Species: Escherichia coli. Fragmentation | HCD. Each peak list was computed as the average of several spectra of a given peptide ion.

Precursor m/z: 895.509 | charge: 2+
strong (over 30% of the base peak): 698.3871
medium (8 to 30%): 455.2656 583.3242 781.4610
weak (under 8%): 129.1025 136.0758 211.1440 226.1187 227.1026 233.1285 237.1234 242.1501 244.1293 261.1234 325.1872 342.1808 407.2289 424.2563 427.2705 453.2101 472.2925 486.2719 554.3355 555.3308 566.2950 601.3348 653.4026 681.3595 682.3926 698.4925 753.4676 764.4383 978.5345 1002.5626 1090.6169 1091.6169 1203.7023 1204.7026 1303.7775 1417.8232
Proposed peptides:
  YPLNVLIVDDIKPYK	fairly confident, 90%
Modified residues: none; Theoretical neutral mass: 1789.0026 Da; Intensity explained: 9%; Bond coverage: 4 of 14; Order not fixed by the main ion series: Y1-P2, L3-V5, I7-K12, P13-K15
Assignments: 407.23 y(3), 1090.62 y(9), 1203.70 y(10), 261.12 b(2), 129.10 y(1)-H2O, 682.39 b(6)-H2O, 233.13 a(2), 136.08 immonium Y